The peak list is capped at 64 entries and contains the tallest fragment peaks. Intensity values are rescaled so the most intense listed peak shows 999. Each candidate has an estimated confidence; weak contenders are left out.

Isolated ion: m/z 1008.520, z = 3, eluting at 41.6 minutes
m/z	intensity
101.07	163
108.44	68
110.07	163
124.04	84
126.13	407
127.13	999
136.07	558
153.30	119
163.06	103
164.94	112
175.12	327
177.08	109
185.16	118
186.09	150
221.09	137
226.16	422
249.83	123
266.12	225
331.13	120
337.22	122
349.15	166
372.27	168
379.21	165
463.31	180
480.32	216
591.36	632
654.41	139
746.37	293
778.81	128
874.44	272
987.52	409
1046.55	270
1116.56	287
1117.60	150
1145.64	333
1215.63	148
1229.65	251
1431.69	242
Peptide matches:
1) VLIHQPATEGVYGQVSDLEIQSNEIQR, probability 90%
Modified residues: none; Bonds covered: 11 of 26; From protein: ATP-dependent Clp protease proteolytic subunit (clpP, A0AA45LCG7); Protein's organism: Actinosynnema pretiosum; Observed mass: 3022.538 Da; Residues the ladder does not order: V1-H4, P6-G10, Y12-V15, S16-D17, S22-Q26
Fragment matches: 175.12 -> y1 | 746.37 -> y6 | 874.44 -> y7 | 987.52 -> y8 | 1116.56 -> y9 | 1229.65 -> y10 | 1431.69 -> y12 | 463.31 -> b4 | 591.36 -> b5 | 1046.55 -> b10 | 1145.64 -> b11 | 185.16 -> a2 | 186.09 -> int. GQ | 221.09 -> int. YG | 266.12 -> int. HQ | 349.15 -> int. YGQ | 379.21 -> int. IHQ | 101.07 -> immonium Q | 110.07 -> immonium H | 136.07 -> immonium Y

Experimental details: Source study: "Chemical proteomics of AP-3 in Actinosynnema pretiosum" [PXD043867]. The sample analysed here came from Actinosynnema pretiosum. For digestion, trypsin was used. The peptide ions were fragmented by HCD; the mass spectrometer was Orbitrap Fusion Lumos.